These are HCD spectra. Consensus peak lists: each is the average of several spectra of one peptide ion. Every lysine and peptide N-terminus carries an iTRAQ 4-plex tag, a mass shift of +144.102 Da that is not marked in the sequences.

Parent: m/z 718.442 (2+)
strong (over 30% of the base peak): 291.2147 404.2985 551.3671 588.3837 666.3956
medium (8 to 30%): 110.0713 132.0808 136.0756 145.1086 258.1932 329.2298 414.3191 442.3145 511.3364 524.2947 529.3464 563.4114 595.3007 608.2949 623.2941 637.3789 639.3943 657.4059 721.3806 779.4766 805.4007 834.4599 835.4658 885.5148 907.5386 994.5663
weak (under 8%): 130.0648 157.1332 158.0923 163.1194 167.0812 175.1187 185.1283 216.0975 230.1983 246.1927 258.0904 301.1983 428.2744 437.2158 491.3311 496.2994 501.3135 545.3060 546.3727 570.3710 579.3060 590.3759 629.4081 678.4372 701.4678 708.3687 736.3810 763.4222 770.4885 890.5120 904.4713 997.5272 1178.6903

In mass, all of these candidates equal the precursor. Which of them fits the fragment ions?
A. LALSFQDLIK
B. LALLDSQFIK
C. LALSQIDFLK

C = LALSQIDFLK. Matched b and y ions stand at 9 for A, 9 for B and 15 for C.

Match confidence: 0.99
Fragment matches: whole tag (145.11), internal-AL-CO (157.13), internal-AL (185.13), internal-SQ (216.10), a1 (230.20), b1 (258.19), y1 (291.21), b2 (329.23), y2 (404.30), a3 (414.32), b3 (442.31), b4-H2O (511.34), b4 (529.35), y3 (551.37), a5 (629.41), b5-H2O (639.39), b5 (657.41), y4 (666.40), b6 (770.49), y5 (779.48), b7 (885.51), y6-NH3 (890.51), y6 (907.54), y7 (994.57), y9 (1178.69)